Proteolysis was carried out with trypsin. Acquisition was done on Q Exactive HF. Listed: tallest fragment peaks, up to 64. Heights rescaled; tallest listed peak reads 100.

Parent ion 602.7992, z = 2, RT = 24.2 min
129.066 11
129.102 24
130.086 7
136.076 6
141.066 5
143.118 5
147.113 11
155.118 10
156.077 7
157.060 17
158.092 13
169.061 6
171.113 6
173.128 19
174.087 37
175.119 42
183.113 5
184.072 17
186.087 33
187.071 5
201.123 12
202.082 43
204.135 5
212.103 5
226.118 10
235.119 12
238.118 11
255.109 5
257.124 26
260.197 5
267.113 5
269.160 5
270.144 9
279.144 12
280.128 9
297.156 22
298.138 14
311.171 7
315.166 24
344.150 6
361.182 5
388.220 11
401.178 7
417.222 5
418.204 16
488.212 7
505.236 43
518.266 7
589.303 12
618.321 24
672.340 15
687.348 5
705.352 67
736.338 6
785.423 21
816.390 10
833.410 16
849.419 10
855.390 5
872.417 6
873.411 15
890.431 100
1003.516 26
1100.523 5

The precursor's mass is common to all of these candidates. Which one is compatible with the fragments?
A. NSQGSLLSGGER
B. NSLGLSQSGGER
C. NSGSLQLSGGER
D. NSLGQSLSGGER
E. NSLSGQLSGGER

Candidate D. In terms of matched b and y ions, the counts are 7 for A, 9 for B, 7 for C, 11 for D and 9 for E.

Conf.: 99%
Fragment ions:
175.119	y1 +R
361.182	y3 +GE
418.204	y4 +G
505.236	y5 +S
618.321	y6 +L
705.352	y7 +S
833.410	y8 +Q
890.431	y9 +G
1003.516	y10 +L
202.082	b2 +NS
315.166	b3 +L
158.092	y1-NH3
401.178	y4-NH3
488.212	y5-NH3
687.348	y7-H2O
816.390	y8-NH3
872.417	y9-H2O
873.411	y9-NH3
184.072	b2-H2O
297.156	b3-H2O
298.138	b3-NH3
174.087	a2
143.118	internal LG-CO
169.061	internal GE-H2O
171.113	internal LG
173.128	internal SL-CO
183.113	internal SL-H2O
187.071	internal GE
201.123	internal SL
Likely co-fragmented peptide: ANAVIM[Oxidation]ATGGAGR [z=2] - b2 186.087, b3 257.124, y5 417.222, y6 518.266, y7 589.303, y8 736.338, y9 849.419